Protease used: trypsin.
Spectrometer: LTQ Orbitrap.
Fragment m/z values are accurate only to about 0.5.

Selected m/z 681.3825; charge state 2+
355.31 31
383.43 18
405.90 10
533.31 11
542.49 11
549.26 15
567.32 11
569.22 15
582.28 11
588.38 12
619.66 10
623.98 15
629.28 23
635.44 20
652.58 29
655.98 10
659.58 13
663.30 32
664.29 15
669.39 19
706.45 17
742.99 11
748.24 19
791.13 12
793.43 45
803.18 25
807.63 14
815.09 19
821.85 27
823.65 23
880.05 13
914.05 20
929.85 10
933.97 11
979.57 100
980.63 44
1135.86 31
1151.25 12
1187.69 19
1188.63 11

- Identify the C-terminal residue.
  R (arginine).

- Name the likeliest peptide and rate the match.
  LLGVWSSPYAIR
Confidence in the match: confident

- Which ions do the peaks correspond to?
  355.31 -> a4, 383.43 -> b4, 706.45 -> y6, 793.43 -> y7, 979.57 -> y8, 980.63 -> y8 iso1, 1135.86 -> y10, 1187.69 -> b11, 1188.63 -> b11 iso1

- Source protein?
  Probable glutathione S-transferase GSTU6 (GSTU6, Q06398), residues 9 to 20 (shared; other genes: 1).

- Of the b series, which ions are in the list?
  b4 and b11.

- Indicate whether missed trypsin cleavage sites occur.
  No missed sites.